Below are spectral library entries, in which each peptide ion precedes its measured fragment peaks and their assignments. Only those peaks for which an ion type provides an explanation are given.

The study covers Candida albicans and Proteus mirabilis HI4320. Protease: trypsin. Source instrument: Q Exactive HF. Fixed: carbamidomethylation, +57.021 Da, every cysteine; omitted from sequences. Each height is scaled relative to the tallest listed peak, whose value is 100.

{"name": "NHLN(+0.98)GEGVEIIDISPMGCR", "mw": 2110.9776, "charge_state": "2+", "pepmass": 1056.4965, "masses": [175.119,224.116,235.083,252.109,348.166,365.194,480.222,603.241,620.271,707.298,820.378,822.375,935.400,1048.489,1290.609,1632.776,1633.776,1747.801], "heights": [17,10,60,100,10,22,8,8,14,13,34,9,11,10,12,9,10,14], "ion": ["y1","a2","b2-NH3","b2","b3-NH3","b3","b4","y5-NH3","y5","y6","y7","b8","y8","y9","y11","y15","y15 13C","y16"]}
Confidence in the match: confident, 99%